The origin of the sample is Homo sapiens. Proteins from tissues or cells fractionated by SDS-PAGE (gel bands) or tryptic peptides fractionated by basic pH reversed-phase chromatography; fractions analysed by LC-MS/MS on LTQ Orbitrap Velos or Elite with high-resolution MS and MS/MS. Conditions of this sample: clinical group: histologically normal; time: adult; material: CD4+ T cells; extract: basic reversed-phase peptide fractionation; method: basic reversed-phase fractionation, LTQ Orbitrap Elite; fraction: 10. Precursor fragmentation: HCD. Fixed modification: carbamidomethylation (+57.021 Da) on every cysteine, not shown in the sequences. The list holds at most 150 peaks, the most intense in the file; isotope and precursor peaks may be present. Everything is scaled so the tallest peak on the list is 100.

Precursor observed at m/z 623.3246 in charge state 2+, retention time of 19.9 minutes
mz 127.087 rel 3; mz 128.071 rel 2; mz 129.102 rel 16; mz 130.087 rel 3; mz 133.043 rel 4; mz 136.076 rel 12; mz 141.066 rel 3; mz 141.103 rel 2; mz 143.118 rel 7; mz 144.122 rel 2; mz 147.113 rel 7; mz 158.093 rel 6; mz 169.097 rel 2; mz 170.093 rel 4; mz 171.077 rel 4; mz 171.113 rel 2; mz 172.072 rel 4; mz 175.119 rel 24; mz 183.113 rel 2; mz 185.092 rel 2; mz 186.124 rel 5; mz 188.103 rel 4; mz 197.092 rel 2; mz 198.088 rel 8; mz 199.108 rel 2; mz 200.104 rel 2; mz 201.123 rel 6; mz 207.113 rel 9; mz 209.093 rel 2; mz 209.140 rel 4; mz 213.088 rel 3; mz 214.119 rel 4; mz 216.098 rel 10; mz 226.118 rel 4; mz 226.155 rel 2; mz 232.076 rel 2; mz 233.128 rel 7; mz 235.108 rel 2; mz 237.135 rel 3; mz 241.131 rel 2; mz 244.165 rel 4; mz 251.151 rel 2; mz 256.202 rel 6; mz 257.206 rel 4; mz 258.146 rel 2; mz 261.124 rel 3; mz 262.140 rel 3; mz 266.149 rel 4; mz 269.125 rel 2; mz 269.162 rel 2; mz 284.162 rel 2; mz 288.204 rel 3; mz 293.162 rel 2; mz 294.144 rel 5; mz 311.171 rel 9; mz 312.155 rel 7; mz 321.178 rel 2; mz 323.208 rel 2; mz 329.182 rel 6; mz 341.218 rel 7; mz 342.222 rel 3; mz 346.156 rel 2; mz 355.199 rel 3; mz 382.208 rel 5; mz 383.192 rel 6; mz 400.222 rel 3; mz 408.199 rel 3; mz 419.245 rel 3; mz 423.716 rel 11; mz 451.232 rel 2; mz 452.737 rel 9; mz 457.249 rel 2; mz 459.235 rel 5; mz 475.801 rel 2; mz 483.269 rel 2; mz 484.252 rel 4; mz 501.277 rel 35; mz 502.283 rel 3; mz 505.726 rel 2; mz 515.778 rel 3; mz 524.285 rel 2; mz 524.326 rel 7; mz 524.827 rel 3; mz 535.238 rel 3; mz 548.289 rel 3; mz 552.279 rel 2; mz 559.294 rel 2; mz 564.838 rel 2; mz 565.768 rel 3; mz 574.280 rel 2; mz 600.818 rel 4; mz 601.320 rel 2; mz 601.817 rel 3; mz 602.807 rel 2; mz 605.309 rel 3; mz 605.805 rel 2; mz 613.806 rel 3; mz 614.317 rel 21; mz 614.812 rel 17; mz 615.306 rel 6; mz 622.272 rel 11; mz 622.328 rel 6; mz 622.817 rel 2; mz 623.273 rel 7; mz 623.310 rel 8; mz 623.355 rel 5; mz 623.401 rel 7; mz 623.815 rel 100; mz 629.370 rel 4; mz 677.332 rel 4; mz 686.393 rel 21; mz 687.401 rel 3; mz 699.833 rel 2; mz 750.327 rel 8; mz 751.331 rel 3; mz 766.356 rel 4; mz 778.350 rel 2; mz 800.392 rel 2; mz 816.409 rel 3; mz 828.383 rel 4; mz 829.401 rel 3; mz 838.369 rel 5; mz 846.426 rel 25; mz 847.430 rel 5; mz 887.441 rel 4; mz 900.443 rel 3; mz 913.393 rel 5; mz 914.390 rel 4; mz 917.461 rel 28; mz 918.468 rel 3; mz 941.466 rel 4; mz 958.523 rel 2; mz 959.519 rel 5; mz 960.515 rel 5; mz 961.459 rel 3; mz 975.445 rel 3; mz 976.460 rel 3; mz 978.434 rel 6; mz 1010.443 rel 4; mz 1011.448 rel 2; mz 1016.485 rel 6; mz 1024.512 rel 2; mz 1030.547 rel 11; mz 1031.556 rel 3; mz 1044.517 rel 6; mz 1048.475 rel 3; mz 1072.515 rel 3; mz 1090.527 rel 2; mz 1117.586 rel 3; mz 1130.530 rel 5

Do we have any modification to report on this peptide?
No modifications to list.

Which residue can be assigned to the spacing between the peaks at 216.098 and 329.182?
It works out to 113.084, which fits leucine or isoleucine (L/I) (residue mass 113.084).

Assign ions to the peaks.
{"175.119": "y1", "501.277": "y4", "629.370": "y5", "686.393": "y6", "846.426": "y7", "423.716": "y7 2+", "917.461": "y8", "459.235": "y8 2+", "1030.547": "y9", "515.778": "y9 2+", "1117.586": "y10", "559.294": "y10 2+", "216.098": "b2", "329.182": "b3", "400.222": "b4", "158.093": "y1-NH3", "483.269": "y4-H2O", "484.252": "y4-NH3", "829.401": "y7-NH3", "900.443": "y8-NH3", "198.088": "b2-H2O", "311.171": "b3-H2O", "312.155": "b3-NH3", "382.208": "b4-H2O", "383.192": "b4-NH3", "188.103": "a2", "614.317": "precursor-H2O 2+", "171.113": "int. PT-CO", "183.113": "int. SL-H2O", "186.124": "int. GK", "199.108": "int. PT", "201.123": "int. SL", "226.155": "int. KP", "232.076": "int. AC", "346.156": "int. CGK", "133.043": "imm C(cam)", "502.283": "y4 isotope", "687.401": "y6 isotope", "847.430": "y7 isotope", "918.468": "y8 isotope", "1031.556": "y9 isotope"}

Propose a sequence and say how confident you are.
QSLACGKPTQR [0.99]
Apparently also in the isolation window: AYPYSQTGDDK/2 at m/z 622.78, with y1 147.113, b2 235.108, y2 262.140, y5 535.238, y7 750.327, y8 913.393, y9 1010.443